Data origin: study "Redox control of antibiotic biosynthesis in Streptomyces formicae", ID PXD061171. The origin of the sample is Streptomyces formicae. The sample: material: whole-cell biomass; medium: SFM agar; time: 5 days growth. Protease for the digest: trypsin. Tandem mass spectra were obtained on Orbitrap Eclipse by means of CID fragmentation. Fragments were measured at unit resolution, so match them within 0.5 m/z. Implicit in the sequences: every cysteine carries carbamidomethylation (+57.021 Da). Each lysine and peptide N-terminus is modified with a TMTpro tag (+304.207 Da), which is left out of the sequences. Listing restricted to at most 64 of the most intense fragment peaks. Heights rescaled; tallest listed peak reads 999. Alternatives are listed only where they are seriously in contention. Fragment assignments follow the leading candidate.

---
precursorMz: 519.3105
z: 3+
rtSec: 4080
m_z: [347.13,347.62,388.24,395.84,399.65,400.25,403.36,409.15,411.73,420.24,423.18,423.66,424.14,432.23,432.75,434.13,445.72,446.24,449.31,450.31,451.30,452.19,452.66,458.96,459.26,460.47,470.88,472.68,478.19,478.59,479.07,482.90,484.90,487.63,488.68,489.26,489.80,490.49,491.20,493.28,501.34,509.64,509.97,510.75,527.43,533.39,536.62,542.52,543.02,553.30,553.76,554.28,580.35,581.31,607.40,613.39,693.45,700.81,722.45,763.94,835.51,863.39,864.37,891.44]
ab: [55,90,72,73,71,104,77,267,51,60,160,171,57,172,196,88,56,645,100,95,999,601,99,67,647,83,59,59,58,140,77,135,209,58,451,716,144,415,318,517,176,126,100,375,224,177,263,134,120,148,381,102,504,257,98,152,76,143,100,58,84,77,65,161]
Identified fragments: 451.30 y1 | 489.26 b7++ | 580.35 y2 | 553.76 b8++ | 491.20 b2 | 581.31 y2 isotope | 533.39 y7++ | 432.23 b6++ | 863.39 b6 | 693.45 y3 | 420.24 b1
Matches: {"DALTSAIEK": 0.90}
Mods: only the fixed ones | Calculated mass: 1554.9114 Da | Mass error: -1.1 ppm | Share of listed intensity explained: 30% | Protein match: Putative exported protease (KY5_4369, A0A291QD07) | Residues: 354-362 | Stretches of unproven order: L3-A6